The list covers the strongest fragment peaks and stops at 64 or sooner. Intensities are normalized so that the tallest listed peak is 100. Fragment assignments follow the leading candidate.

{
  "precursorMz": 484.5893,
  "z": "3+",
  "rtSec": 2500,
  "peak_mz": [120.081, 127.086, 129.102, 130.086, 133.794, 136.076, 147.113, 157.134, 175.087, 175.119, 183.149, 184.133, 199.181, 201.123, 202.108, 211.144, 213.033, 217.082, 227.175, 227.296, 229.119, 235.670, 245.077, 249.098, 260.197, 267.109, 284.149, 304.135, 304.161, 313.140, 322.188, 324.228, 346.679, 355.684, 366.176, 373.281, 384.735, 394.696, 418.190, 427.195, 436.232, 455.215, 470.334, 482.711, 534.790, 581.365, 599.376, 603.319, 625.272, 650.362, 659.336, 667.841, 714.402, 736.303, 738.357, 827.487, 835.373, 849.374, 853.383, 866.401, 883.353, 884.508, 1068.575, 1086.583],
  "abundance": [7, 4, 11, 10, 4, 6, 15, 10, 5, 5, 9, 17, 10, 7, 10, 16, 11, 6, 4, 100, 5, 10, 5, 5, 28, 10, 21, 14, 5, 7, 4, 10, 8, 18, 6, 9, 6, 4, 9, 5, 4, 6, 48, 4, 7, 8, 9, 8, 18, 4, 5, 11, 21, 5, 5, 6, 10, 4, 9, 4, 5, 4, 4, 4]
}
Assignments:
129.102  y1-H2O
130.086  y1-NH3
147.113  y1
183.149  PL-CO internal
199.181  LL-CO internal
201.123  a2
211.144  PL internal
217.082  DE-CO internal
227.175  LL internal
229.119  b2
235.670  y4++
245.077  DE internal
249.098  EH-H2O internal
260.197  y2
267.109  EH internal
304.135  b5-H2O++
313.140  b5++
324.228  PLL internal
366.176  b3
373.281  y3
418.190  b7-H2O++
427.195  b7++
455.215  LDEP internal
470.334  y4
482.711  b8-H2O++
534.790  y9-H2O++
581.365  y5-H2O
599.376  y5
603.319  y10-H2O++
625.272  b5
667.841  y11-H2O++
714.402  y6
738.357  b6
827.487  y7
835.373  b7-H2O
853.383  b7
884.508  y8
1068.575  y9-H2O
1086.583  y9
Best match: VEHW[+15.9949]GLDEPLLK
Est. probability: 90%
Not ruled out: none close
Mods: oxidation on W4
Molecular formula: C67H102N16O20
Calculated monoisotopic mass: 1450.7456 Da
Precursor mass error: +0.3 ppm
Share of listed intensity explained: 59%
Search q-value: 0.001
Neutral mass: 1450.746 Da

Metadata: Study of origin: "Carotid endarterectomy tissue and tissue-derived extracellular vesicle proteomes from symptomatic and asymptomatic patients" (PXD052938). Taxon: Homo sapiens. The protease here was trypsin. Which instrument and fragmentation? Orbitrap Exploris 480 and HCD.